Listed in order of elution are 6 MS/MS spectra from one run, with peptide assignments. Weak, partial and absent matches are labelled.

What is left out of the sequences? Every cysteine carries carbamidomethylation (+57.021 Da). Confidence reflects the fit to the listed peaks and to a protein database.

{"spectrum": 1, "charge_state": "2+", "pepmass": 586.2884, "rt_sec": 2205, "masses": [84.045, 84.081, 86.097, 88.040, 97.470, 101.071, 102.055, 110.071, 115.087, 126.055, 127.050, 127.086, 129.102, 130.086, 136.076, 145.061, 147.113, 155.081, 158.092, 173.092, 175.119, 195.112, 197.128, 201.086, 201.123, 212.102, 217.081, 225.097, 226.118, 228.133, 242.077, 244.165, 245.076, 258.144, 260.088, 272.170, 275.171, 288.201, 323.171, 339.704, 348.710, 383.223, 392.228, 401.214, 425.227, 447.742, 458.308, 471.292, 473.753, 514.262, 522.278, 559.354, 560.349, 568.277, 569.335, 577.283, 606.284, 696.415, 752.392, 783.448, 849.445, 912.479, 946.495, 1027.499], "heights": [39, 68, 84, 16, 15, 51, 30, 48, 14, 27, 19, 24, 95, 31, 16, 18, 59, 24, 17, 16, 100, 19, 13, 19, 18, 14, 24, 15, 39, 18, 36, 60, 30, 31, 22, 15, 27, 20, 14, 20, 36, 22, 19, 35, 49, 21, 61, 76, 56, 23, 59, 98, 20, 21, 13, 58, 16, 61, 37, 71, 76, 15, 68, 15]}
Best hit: GSDESHTGILR - 0.99
Chemical formula: C47H78N16O19
Error: -0.6 ppm
Backbone bonds with an ion: 8 of 10
Peak annotations:
y1	175.119
y2	288.201
y4	458.308
y5	559.354
y6	696.415
y6++	348.710
y7	783.448
y7++	392.228
y9++	514.262
b2	145.061
b3	260.088
y1-NH3	158.092
y6-H2O++	339.704
y7-H2O++	383.223
y8-H2O++	447.742
b2-H2O	127.050
b3-H2O	242.077
prec-H2O++	577.283
immonium E-H2O	84.045
immonium L/I	86.097
immonium D	88.040
immonium E	102.055
immonium H	110.071

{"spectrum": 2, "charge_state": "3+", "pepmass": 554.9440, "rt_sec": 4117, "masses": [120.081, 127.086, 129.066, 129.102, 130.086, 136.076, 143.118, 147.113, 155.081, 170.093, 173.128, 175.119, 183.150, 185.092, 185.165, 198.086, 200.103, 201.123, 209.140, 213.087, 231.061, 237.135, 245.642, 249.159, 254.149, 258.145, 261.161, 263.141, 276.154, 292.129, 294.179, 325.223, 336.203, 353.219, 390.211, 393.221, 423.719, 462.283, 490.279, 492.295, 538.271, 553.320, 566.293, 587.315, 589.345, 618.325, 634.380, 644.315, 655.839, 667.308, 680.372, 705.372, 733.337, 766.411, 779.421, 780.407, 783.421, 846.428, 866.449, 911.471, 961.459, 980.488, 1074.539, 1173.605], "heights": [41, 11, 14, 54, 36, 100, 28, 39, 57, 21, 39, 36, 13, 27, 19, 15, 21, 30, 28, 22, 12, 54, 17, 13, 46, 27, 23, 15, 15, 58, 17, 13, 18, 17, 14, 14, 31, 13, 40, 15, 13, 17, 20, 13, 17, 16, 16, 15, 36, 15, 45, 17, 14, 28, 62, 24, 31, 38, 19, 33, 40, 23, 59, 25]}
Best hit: DPIEDINSPEHIQR - 0.90
Chemical formula: C70H111N21O26
Error: +5.6 ppm
Backbone bonds with an ion: 6 of 13
Peak annotations:
y1	175.119
y4	553.320
y6	779.421
y6++	390.211
y7	866.449
y8	980.488
b2	213.087
a2	185.092

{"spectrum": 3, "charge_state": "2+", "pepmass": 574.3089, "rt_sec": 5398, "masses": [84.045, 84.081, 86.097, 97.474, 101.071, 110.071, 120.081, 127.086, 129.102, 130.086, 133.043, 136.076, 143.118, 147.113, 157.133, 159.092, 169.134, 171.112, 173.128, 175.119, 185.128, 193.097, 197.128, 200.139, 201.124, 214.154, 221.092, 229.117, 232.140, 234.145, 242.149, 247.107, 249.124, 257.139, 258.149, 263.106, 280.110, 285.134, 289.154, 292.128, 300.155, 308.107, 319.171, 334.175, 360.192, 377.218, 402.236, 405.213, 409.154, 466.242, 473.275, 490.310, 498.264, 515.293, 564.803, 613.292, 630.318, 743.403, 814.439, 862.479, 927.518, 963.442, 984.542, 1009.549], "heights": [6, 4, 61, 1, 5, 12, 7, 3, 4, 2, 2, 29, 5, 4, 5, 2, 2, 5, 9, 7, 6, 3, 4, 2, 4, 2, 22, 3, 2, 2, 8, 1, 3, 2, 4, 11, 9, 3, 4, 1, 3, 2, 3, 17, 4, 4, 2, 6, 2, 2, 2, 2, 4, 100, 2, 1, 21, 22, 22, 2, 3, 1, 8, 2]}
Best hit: YGLALDPVSGR - 0.99
Chemical formula: C51H82N14O16
Error: -0.1 ppm
Backbone bonds with an ion: 9 of 10
Peak annotations:
y1	175.119
y2	232.140
y3	319.171
y5	515.293
y5++	258.149
y6	630.318
y7	743.403
y8	814.439
y9	927.518
y10	984.542
b2	221.092
b3	334.175
b4	405.213
y5-NH3	498.264
y6-NH3	613.292
a2	193.097
a4	377.218
GL-CO internal	143.118
LA-CO internal	157.133
PV-CO internal	169.134
GL internal	171.112
LA internal	185.128
PV internal	197.128
LD-CO internal	201.124
LD internal	229.117
GLA internal	242.149
ALD internal	300.155
immonium L/I	86.097
immonium Y	136.076

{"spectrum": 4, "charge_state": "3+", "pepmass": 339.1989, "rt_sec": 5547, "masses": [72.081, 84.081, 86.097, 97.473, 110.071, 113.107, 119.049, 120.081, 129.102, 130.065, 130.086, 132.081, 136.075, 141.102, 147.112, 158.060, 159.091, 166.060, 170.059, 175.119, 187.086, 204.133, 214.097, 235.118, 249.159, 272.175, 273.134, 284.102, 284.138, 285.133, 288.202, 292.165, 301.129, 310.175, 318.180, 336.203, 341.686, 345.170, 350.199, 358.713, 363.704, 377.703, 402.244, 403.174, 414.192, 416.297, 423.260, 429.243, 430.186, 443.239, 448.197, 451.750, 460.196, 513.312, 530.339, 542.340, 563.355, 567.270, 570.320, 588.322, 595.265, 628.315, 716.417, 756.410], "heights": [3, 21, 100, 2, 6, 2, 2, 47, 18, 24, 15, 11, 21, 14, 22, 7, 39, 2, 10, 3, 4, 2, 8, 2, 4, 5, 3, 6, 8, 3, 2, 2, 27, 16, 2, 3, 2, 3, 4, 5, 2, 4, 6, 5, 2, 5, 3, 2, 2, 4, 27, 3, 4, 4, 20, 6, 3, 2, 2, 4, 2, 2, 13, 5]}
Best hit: LWWNLRK - 0.65; IWWNLRK - 0.30
Peak annotations, taking the likeliest candidate:
y1	147.112
y3	416.297
y4	530.339
y5	716.417
y5++	358.713
y6++	451.750
y1-H2O	129.102
y1-NH3	130.086
y4-NH3	513.312
y5-NH3++	350.199
y6-NH3++	443.239
a2	272.175
immonium K-NH3	84.081
immonium L/I	86.097
immonium W	159.091

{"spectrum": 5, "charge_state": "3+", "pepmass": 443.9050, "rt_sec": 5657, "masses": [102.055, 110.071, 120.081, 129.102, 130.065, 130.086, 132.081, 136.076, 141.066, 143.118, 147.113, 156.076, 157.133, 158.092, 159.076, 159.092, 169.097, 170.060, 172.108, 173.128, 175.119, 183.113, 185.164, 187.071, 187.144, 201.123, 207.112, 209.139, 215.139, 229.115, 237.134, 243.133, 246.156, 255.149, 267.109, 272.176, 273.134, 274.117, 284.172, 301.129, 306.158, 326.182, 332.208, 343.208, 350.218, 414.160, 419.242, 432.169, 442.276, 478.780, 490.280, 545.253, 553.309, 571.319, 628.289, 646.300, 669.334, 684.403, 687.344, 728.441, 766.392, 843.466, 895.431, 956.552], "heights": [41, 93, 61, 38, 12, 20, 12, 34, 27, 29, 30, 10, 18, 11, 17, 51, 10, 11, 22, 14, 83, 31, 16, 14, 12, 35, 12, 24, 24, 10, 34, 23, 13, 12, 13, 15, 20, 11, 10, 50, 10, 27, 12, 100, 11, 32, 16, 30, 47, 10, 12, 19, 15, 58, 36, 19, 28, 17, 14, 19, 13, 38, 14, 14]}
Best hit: HYMITLEVPAR - 0.99
Chemical formula: C60H96N16O16S
Error: +1.6 ppm
Backbone bonds with an ion: 9 of 10
Peak annotations:
y1	175.119
y2	246.156
y3	343.208
y3++	172.108
y4	442.276
y5	571.319
y6	684.403
b2	301.129
b3	432.169
b4	545.253
b5	646.300
y1-NH3	158.092
y3-NH3	326.182
y5-H2O	553.309
b3-H2O	414.160
b5-H2O	628.289
PA internal	169.097
IT-CO internal	187.144
IT internal	215.139
LE internal	243.133
immonium E	102.055
immonium H	110.071
immonium Y	136.076
Likely also present: LGEHEFEALMR (3+), giving y2 306.158, y3 419.242, y4 490.280, y6 766.392, y7 895.431

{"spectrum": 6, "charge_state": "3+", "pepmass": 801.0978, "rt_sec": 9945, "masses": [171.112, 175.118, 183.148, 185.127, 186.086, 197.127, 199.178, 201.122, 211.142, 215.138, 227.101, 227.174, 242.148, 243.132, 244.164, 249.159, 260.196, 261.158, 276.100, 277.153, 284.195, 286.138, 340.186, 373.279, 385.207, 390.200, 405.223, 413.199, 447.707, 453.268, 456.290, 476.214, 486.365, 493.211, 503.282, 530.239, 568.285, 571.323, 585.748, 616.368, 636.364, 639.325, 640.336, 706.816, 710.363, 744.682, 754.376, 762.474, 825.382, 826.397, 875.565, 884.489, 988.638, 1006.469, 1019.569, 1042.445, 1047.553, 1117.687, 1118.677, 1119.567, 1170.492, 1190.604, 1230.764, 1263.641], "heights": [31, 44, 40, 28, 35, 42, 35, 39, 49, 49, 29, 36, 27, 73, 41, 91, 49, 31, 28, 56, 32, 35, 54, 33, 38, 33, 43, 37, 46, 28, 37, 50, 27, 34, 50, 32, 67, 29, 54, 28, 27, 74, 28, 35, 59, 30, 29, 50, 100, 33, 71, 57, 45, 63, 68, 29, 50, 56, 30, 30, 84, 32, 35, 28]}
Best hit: YLLYKPTFSQLYTFLAASFK - 0.60
Peak annotations:
y6	636.364
y8	884.489
y9	1047.553
b2	277.153
b19-NH3++	1119.567
a2	249.159

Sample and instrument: Biological source: Mus musculus. Sample details: genotype: wild type. Cleavage enzyme: trypsin. Setup: Q Exactive Plus, HCD.